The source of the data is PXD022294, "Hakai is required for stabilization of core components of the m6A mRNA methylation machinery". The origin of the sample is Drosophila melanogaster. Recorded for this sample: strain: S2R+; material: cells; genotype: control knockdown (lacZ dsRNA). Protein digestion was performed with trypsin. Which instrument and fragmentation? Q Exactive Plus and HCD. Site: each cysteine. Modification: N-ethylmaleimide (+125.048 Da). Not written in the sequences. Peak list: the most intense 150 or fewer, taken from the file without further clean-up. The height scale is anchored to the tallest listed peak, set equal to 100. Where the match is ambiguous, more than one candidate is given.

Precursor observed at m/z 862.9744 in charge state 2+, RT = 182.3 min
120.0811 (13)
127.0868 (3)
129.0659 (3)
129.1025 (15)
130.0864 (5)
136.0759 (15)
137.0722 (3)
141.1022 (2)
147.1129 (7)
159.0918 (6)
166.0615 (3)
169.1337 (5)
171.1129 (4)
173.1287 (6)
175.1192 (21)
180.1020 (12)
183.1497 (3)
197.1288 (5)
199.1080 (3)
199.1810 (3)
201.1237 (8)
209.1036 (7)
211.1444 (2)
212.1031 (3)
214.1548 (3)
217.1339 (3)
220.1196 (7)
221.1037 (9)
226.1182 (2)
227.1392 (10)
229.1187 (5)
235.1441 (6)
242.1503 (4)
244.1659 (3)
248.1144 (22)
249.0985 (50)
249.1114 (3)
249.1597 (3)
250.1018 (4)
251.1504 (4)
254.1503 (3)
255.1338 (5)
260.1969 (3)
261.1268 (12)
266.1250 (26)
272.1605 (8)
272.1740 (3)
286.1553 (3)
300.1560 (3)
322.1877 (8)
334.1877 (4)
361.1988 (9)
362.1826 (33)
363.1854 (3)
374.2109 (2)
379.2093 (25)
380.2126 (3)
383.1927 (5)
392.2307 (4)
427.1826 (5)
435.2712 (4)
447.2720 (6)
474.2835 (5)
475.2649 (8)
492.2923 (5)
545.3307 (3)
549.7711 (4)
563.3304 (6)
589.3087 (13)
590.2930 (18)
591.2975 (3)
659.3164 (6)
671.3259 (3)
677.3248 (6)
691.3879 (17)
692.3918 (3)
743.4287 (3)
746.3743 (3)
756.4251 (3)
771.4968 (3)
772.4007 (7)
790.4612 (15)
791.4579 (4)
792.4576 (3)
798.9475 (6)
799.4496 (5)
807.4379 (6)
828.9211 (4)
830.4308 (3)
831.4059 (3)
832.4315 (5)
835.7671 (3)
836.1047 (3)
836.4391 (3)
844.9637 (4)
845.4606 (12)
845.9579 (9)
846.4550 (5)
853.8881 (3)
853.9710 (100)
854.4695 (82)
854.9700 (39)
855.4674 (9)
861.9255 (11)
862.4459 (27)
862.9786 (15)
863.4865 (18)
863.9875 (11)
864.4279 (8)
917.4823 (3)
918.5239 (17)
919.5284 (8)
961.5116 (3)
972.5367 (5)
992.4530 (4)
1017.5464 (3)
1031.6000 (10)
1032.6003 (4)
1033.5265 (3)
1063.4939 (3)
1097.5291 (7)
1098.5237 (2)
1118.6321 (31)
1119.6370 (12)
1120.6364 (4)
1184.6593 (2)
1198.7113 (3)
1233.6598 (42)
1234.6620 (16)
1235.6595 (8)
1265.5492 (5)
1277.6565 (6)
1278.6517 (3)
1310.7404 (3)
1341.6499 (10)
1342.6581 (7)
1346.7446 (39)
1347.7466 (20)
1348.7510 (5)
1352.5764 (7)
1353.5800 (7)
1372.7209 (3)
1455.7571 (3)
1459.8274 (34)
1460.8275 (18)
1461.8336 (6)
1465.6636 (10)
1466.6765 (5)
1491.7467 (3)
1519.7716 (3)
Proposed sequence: QHLLDSLQVQQLFR (99%)
Mods: none | Molecular formula: C77H125N23O22 | Monoisotopic mass: 1723.9370 Da | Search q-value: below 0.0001 | Protein: Spectrin alpha chain (alpha-Spec, P13395) | Species: Drosophila melanogaster | Stretches of unproven order: none
Fragment assignments: 120.0811 Imm-F; 173.1287 int SL-CO; 175.1192 y(1); 201.1237 int SL; 214.1548 int LQ-CO; 229.1187 int LD; 242.1503 int LQ; 248.1144 b(2)-H2O; 249.0985 b(2)-NH3; 250.1018 b(2)-NH3 M+1; 251.1504 int HL; 266.1250 b(2); 322.1877 y(2); 361.1988 b(3)-H2O; 362.1826 b(3)-NH3; 363.1854 b(3)-NH3 M+1; 379.2093 b(3); 380.2126 b(3) M+1; 435.2712 y(3); 474.2835 b(4)-H2O; 475.2649 b(4)-NH3; 492.2923 b(4); 563.3304 y(4); 589.3087 b(5)-H2O; 590.2930 b(5)-NH3; 591.2975 b(5)-NH3 M+1; 677.3248 b(6)-NH3; 691.3879 y(5); 692.3918 y(5) M+1; 790.4612 y(6); 791.4579 y(6) M+1; 792.4576 y(6) M+2; 798.9475 y(13)++; 799.4496 y(13)++ M+1; 807.4379 b(7); 853.9710 prec-H2O++; 854.4695 prec-H2O++ M+1; 854.9700 prec-H2O++ M+2; 855.4674 prec-H2O++ M+3; 862.9786 prec++; 863.4865 prec++ M+1; 863.9875 prec++ M+2; 917.4823 b(8)-H2O; 918.5239 y(7); 919.5284 y(7) M+1; 1017.5464 b(9)-NH3; 1031.6000 y(8); 1032.6003 y(8) M+1; 1118.6321 y(9); 1119.6370 y(9) M+1; 1120.6364 y(9) M+2; 1233.6598 y(10); 1234.6620 y(10) M+1; 1235.6595 y(10) M+2; 1346.7446 y(11); 1347.7466 y(11) M+1; 1348.7510 y(11) M+2; 1459.8274 y(12); 1460.8275 y(12) M+1; 1461.8336 y(12) M+2